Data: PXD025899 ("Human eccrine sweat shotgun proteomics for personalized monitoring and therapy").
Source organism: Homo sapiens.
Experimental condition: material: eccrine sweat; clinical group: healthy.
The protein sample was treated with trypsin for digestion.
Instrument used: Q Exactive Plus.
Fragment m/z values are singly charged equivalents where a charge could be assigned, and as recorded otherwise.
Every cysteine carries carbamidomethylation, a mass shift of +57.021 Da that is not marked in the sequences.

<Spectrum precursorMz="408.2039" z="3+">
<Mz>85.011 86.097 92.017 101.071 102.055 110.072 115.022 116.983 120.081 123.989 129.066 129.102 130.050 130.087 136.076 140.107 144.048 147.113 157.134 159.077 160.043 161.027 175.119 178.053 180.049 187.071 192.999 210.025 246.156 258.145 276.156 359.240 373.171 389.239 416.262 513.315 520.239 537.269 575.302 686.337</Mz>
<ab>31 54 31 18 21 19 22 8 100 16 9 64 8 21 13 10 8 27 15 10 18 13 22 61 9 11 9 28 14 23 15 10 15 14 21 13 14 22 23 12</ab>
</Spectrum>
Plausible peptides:
* KN(+0.98)EFQGELEK [98%]
Mods: deamidation on N2 | Formula: C53H83N13O20 | Calculated mass: 1221.5877 Da | Matched intensity: 48% | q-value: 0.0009 | From protein: Golgi membrane protein 1 (GOLM1, Q8NBJ4) | Protein positions: 67-76 | Protein's organism: Homo sapiens | Residues whose order the peaks leave open: K1-E3, G6-E7
Explained peaks: 86.097 [Imm-L/I], 101.071 [Imm-Q], 102.055 [Imm-E], 120.081 [Imm-F], 129.102 [y1-18], 130.087 [y1-17], 147.113 [y1], 258.145 [y2-18], 276.156 [y2], 373.171 [b3], 389.239 [y3], 520.239 [b4], 575.302 [y5], 686.337 [y6-17]